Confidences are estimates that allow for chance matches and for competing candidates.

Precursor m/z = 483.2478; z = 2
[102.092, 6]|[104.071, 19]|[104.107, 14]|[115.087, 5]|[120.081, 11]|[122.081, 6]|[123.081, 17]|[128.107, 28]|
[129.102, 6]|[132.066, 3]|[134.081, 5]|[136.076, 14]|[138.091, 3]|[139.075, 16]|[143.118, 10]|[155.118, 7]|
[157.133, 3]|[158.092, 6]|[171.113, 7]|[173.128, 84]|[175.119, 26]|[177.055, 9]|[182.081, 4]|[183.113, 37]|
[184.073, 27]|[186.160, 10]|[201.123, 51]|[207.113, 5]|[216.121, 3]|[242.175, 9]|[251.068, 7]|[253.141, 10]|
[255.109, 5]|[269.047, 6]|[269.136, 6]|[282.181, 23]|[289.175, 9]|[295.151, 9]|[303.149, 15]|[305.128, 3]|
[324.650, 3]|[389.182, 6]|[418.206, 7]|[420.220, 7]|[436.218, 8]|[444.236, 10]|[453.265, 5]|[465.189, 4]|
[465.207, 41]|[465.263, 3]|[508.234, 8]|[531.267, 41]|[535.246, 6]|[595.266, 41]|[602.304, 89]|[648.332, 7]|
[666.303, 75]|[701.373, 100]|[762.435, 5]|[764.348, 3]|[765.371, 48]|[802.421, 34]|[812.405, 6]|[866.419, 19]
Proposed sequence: VTVASWM[Oxidation]R
Confidence: 98%
PTMs: oxidation on M7; Theoretical neutral mass: 964.4800 Da; Error: +1.0 ppm; Intensity explained: 62%; Cleavages seen: 6 of 7; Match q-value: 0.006; Species: Gallus gallus; Order not shown by the fragments: W6-M7
Annotation:
[102.092, 6] [none]|[104.071, 19] [none]|[104.107, 14] [none]|[115.087, 5] [none]|[120.081, 11] [none]|[122.081, 6] [none]|[123.081, 17] [none]|[128.107, 28] [none]|
[129.102, 6] [none]|[132.066, 3] [none]|[134.081, 5] [none]|[136.076, 14] [none]|[138.091, 3] [none]|[139.075, 16] [none]|[143.118, 10] [none]|[155.118, 7] [none]|
[157.133, 3] [none]|[158.092, 6] [y(1)-NH3]|[171.113, 7] [none]|[173.128, 84] [a(2)]|[175.119, 26] [y(1)]|[177.055, 9] [none]|[182.081, 4] [none]|[183.113, 37] [b(2)-H2O]|
[184.073, 27] [none]|[186.160, 10] [none]|[201.123, 51] [b(2)]|[207.113, 5] [none]|[216.121, 3] [none]|[242.175, 9] [none]|[251.068, 7] [none]|[253.141, 10] [none]|
[255.109, 5] [none]|[269.047, 6] [none]|[269.136, 6] [none]|[282.181, 23] [b(3)-H2O]|[289.175, 9] [none]|[295.151, 9] [none]|[303.149, 15] [none]|[305.128, 3] [y(2)-NH3]|
[324.650, 3] [y(5)-H2O^2+]|[389.182, 6] [none]|[418.206, 7] [none]|[420.220, 7] [none]|[436.218, 8] [none]|[444.236, 10] [y(3)-CH4SO]|[453.265, 5] [none]|[465.189, 4] [none]|
[465.207, 41] [none]|[465.263, 3] [none]|[508.234, 8] [y(3)]|[531.267, 41] [y(4)-CH4SO]|[535.246, 6] [none]|[595.266, 41] [y(4)]|[602.304, 89] [y(5)-CH4SO]|[648.332, 7] [none]|
[666.303, 75] [y(5)]|[701.373, 100] [y(6)-CH4SO]|[762.435, 5] [none]|[764.348, 3] [none]|[765.371, 48] [y(6)]|[802.421, 34] [y(7)-CH4SO]|[812.405, 6] [none]|[866.419, 19] [y(7)]

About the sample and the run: Sample details: material: paint reconstruction (mock-up). Peptides were generated by digestion with trypsin. For these spectra the fragmentation method was HCD.